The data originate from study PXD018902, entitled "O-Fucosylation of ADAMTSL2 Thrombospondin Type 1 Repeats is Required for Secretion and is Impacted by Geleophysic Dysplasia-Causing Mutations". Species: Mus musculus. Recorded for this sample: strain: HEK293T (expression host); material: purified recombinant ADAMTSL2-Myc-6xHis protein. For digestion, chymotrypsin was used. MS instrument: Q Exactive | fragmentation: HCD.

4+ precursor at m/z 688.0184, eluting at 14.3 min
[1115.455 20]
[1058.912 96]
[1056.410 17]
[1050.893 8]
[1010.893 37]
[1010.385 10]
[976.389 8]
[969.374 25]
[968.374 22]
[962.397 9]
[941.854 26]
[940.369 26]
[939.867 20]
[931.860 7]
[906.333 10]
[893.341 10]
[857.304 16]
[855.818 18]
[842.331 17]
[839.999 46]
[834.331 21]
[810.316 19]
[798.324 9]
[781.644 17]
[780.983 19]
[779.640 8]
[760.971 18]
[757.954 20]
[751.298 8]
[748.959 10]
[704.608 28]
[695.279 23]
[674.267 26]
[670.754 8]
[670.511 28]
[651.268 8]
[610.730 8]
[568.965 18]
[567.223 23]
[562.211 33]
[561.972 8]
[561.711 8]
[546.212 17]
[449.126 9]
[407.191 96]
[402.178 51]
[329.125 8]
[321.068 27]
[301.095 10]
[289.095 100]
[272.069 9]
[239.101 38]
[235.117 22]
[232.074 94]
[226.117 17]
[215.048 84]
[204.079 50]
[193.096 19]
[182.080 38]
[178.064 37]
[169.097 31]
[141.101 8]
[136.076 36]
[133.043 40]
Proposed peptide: AC[Carbamidomethyl]C[Carbamidomethyl]QLPHAVC[Carbamidomethyl]C[Carbamidomethyl]EDRQHC[Carbamidomethyl]C[Carbamidomethyl]PAGY (confident, 99%)
Modified residues: carbamidomethylation on C2, carbamidomethylation on C3, carbamidomethylation on C10, carbamidomethylation on C11, carbamidomethylation on C17 and carbamidomethylation on C18
Molecular formula: C108H165N37O36S6
Calculated mass: 2748.0542 Da
Precursor error: -3.5 ppm
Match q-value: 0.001
Taxon: Mus musculus
Observed mass: 2748.044 Da
Fragment annotation:
- 182.080: y1 +Y
- 239.101: y2 +G
- 407.191: y4 +PA
- 567.223: y5 +C[Carbamidomethyl]
- 906.333: y14^2
- 941.854: y15^2 +A
- 1010.385: y16^2 +H
- 1058.912: y17^2 +P
- 1115.455: y18^2 +L
- 839.999: y20^3 +C[Carbamidomethyl]Q
- 893.341: y21^3 +C[Carbamidomethyl]
- 232.074: b2 +AC[Carbamidomethyl]
- 670.754: b11-NH3^2
- 204.079: a2
- 226.117: int. PAG
- 329.125: int. C[Carbamidomethyl]PA
- 402.178: int. C[Carbamidomethyl]QL
- 449.126: int. C[Carbamidomethyl]C[Carbamidomethyl]Q
- 562.211: int. C[Carbamidomethyl]C[Carbamidomethyl]QL
- 133.043: imm. C(cam)
- 136.076: imm. Y